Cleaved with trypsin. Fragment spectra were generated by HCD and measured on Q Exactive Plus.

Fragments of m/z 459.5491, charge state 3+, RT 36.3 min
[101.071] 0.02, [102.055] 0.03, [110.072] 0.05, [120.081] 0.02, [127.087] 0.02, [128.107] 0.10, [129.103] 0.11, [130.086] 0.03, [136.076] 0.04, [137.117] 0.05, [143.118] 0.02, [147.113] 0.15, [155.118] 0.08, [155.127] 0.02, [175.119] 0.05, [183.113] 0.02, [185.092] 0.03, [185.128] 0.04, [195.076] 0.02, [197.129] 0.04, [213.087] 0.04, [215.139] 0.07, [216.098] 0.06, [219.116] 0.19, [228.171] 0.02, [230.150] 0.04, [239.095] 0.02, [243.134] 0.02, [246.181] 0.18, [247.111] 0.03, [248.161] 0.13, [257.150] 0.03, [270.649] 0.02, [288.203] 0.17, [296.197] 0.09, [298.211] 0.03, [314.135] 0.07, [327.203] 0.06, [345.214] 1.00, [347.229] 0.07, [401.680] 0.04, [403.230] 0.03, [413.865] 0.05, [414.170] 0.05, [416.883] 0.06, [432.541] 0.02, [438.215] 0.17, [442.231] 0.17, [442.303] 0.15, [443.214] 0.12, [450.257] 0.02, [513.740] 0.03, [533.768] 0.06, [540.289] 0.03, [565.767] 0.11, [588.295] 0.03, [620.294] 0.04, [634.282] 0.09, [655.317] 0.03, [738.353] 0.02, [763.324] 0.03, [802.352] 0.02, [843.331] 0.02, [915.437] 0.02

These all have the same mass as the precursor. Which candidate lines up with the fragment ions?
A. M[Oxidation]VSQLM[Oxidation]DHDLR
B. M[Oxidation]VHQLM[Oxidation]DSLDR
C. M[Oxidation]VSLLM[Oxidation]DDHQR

The peptide is M[Oxidation]VSQLM[Oxidation]DHDLR (A). Matches among the b and y ions: 11 for A, 4 for B and 3 for C.

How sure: near certain
What each peak is:
- y1, 175.119
- y2, 288.203
- y3, 403.230
- y4, 540.289
- y4++, 270.649
- y5, 655.317
- y6, 802.352
- y6++, 401.680
- y7, 915.437
- y9++, 565.767
- b2, 247.111
- y6-CH4SO, 738.353
- y8-NH3++, 513.740
- y9-CH4SO++, 533.768
- b2-CH4SO, 183.113
- a2, 219.116
- p-CH4SO+++, 438.215
- immonium Q, 101.071
- immonium H, 110.072